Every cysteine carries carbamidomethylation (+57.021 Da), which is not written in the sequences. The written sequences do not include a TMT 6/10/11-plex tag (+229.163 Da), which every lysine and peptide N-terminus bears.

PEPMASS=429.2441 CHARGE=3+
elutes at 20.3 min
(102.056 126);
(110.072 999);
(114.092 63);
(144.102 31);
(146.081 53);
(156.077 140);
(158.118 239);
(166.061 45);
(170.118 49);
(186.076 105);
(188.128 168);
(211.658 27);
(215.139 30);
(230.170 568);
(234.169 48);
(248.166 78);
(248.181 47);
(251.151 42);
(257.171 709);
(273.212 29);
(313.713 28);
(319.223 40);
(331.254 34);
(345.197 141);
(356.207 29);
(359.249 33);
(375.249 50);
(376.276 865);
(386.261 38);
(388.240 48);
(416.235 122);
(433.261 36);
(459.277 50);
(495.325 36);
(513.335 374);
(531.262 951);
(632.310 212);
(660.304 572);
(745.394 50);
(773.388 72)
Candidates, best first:
1. DADEIHK (prob. 85%)
2. DADELHK (prob. 15%)
PTMs: only the fixed ones; Calculated monoisotopic mass: 1284.7080 Da; Mass error: +1.9 ppm; Explained intensity: 81%; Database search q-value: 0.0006; Stretches of unproven order: none
What each peak is under the best match: Imm-E 102.056; Imm-H 110.072; cleaved tag 230.170; IH internal 251.151; y2²⁺ 257.171; y3²⁺ 313.713; b1 345.197; y1-NH3 359.249; y1 376.276; a2 388.240; b2 416.235; y2-H2O 495.325; y2 513.335; b3 531.262; a4 632.310; b4 660.304; a5 745.394; b5 773.388

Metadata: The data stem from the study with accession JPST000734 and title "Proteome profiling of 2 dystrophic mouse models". Organism(s): Mus musculus. Recorded for this sample: strain: C57BL/6 background; material: tibialis anterior muscle; health: mixed: healthy and Duchenne muscular dystrophy models; time: 80 weeks of age; multiplexed genotypes: wild type, mdx, mdx52 (3 mice each); fraction: IEF fraction 46. The digest was prepared with trypsin. Which instrument and fragmentation? Q Exactive and HCD.